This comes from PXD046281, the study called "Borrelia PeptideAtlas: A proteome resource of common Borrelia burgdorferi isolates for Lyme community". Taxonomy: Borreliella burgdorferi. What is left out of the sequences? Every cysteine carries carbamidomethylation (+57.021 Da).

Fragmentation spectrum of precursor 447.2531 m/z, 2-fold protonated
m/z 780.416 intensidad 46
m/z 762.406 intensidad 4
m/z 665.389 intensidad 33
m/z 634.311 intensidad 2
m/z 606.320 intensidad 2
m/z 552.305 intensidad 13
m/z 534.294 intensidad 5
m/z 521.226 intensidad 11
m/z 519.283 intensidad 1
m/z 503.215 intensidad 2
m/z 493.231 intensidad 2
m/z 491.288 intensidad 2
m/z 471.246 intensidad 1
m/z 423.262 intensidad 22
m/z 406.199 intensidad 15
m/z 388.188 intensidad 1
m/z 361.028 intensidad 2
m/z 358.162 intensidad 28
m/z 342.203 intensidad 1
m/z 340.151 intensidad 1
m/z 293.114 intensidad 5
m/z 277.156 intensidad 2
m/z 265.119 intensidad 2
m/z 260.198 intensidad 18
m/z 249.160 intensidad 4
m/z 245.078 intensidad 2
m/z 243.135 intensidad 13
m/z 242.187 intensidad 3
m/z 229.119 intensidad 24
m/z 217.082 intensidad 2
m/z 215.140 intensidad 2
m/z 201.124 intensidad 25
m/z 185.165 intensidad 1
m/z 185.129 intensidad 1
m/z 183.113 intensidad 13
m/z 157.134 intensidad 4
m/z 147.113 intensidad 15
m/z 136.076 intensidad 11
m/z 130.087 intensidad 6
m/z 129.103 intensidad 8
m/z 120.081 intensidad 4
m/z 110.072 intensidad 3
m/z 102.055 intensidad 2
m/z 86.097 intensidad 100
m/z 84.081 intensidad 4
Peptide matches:
1) LN[Deamidated]IEYLK [0.99]
Modifications: deamidation on N2 | Formula: C42H68N8O13 | Theoretical neutral mass: 892.4906 Da | Precursor error: +1.2 ppm | Matched intensity: 92% | Order not shown by the fragments: none
Fragment ions:
84.081,imm K-NH3
86.097,imm L/I
102.055,imm E
129.103,y1-H2O+
130.087,y1-NH3+
136.076,imm Y
147.113,y1+
201.124,a2+
215.140,int. IE-CO
229.119,b2+
242.187,y2-H2O+
243.135,int. IE
249.160,int. YL-CO
260.198,y2+
265.119,int. EY-CO
277.156,int. YL
293.114,int. EY
340.151,int. N[Deamidated]IE-H2O
342.203,b3+
358.162,int. N[Deamidated]IE
388.188,int. IEY-H2O
406.199,int. IEY
423.262,y3+
471.246,b4+
519.283,int. IEYL
521.226,int. N[Deamidated]IEY
534.294,y4-H2O+
552.305,y4+
606.320,a5+
634.311,b5+
665.389,y5+
762.406,y6-H2O+
780.416,y6+